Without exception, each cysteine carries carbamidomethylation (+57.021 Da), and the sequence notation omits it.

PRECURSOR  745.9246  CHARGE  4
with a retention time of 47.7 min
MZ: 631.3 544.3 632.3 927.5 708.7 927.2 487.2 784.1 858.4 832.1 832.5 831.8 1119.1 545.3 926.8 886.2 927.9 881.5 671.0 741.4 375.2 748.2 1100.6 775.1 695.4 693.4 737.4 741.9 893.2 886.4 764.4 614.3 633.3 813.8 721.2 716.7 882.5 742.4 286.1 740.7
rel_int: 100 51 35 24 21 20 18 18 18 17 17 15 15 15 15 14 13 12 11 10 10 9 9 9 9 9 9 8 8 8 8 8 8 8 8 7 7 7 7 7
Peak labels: y5 (487.2) | y6 (544.3) | y7 (631.3) | y9 (858.4) | y11 (1100.6) | y22 3+ (775.1) | y26 3+ (893.2) | y27 3+ (927.2) | b4 (375.2) | b19 3+ (671.0) | b20 3+ (708.7) | b21 2+ (1119.1) | b3-H2O (286.1) | y24 3+ or b24 3+ (832.1) | parent-H2O 4+ (741.4) | y6 13C (545.3) | y7 13C (632.3)
Best match: TTTAIAVKKAIEQGLQKVEINISGPGTGR (confident, 99%)
Error: -0.8 ppm; Bonds covered: 11 of 28; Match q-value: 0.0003; Source protein: Small ribosomal subunit protein uS11c (rps11, P27419); Residues the ladder does not order: I5-V7, K8-V18, P25-R29

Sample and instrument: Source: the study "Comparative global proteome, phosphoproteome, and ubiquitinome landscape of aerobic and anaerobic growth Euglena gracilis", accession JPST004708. This one is from Euglena gracilis. The sample: strain: NIES-48; material: cells; treatment: anaerobic (sealed, dark, no shaking, 2 days); medium: nitrogen-free modified Cramer-Myers medium pH 3.5; extract: K-epsilon-GG ubiquitin remnant peptide enrichment; method: timsTOF HT, 60 min gradient, DDA. Proteins were proteolysed with trypsin. MS2 resolution: low (0.5 m/z tolerance).